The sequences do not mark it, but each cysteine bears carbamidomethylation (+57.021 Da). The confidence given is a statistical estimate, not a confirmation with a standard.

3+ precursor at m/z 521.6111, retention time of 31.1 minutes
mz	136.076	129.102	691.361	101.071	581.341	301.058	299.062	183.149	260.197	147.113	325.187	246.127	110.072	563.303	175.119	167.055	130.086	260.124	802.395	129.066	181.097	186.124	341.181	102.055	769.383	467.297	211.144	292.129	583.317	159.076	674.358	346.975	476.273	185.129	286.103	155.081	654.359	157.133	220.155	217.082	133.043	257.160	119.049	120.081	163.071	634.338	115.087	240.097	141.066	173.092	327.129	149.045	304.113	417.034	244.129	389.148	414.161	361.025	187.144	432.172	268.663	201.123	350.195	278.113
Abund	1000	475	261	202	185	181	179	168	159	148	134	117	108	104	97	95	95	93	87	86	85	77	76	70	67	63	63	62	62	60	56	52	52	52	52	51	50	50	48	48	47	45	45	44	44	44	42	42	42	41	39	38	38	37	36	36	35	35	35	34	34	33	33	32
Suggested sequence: AGKPINYQGASSELK
Chance of being right: 99%
Chemical formula: C68H111N19O23; Error: +0.9 ppm; Share of listed intensity explained: 64%; Backbone bonds with an ion: 10 of 14; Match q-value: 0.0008; From protein: Periplasmic binding protein of ABC transporter for natural amino acids (Synpcc7942_1861, Q31M28); Residues: 376-390; Precursor neutral mass: 1561.811 Da; Order not fixed by the main ion series: A1-G2, P4-I5, Y7-Q8, S12-E13
Identified fragments: imm Y 136.076, y1-H2O 129.102, y7 691.361, a2 101.071, b6 581.341, int. PI-CO 183.149, y2 260.197, y1 147.113, int. PIN 325.187, y5 563.303, y1-NH3 130.086, y8-NH3 802.395, b2 129.066, int. GK 186.124, imm E 102.055, b5 467.297, int. PI 211.144, int. YQ 292.129, int. AS 159.076, y4 476.273, int. SSE-H2O 286.103, int. SE 217.082, b3 257.160, b3-H2O++ 120.081, y6 634.338, int. AS-H2O 141.066, int. SSE 304.113, int. NY 278.113

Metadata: This sample is of Synechococcus elongatus PCC 7942 = FACHB-805 origin. Conditions of this sample: strain: PCC 7942; material: isolated thylakoid membranes; genotype: wild type; medium: BG11; treatment: growth light (40 µmol photons m-2 s-1); time: 14 days. Digestion enzyme: trypsin. Measurements were performed with Q Exactive as the instrument.